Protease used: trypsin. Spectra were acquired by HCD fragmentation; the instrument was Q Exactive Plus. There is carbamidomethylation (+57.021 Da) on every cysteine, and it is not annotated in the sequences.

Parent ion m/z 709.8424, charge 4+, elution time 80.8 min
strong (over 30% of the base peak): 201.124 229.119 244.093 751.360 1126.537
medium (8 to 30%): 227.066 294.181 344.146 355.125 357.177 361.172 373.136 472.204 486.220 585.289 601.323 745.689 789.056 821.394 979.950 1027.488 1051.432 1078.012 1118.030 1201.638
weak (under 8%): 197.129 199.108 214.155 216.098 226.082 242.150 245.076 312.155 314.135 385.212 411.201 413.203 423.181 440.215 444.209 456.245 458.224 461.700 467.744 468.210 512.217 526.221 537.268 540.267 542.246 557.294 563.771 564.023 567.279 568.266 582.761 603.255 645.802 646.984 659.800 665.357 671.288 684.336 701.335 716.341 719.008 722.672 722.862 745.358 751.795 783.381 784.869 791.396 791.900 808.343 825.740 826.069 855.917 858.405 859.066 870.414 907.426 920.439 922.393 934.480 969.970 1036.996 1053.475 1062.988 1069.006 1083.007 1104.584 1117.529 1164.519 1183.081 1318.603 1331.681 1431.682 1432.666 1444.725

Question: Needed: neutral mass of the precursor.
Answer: With 1.00728 as the proton mass, (m/z − 1.00728) × 4 = 2835.340 Da.

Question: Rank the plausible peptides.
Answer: {"VEDQLPTDVEEHNEPGLLHFNEFK": "99%"}

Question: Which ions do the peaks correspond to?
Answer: 199.108: int. PT | 201.124: a2 | 214.155: int. QL-CO | 216.098: int. DQ-CO | 227.066: int. ED-H2O | 229.119: b2 | 242.150: int. QL | 244.093: int. DQ | 245.076: int. ED | 294.181: y2 | 314.135: int. PTD | 344.146: b3 | 355.125: int. EDQ-H2O | 357.177: int. DQL | 373.136: int. EDQ | 411.201: y6++ | 413.203: int. PTDV | 444.209: a4 | 467.744: y7++ | 472.204: b4 | 486.220: int. EDQL | 537.268: y4 | 542.246: int. PTDVE | 557.294: a5 | 567.279: b5-H2O | 568.266: b5-NH3 | 585.289: b5 | 601.323: y10++ | 646.984: y16+++ | 671.288: int. PTDVEE | 684.336: y5 | 719.008: y18+++ | 722.862: y12++ | 751.360: y19+++ | 789.056: y20+++ | 791.396: y13++ | 791.900: y13++ M+1 | 821.394: y6 | 855.917: y14++ | 920.439: y15++ | 934.480: y7 | 969.970: y16++ | 1027.488: y17++ | 1069.006: y18-H2O++ | 1078.012: y18++ | 1104.584: y9 | 1117.529: y19-H2O++ | 1118.030: y19-NH3++ | 1126.537: b10 | 1183.081: y20++ | 1201.638: y10 | 1444.725: y12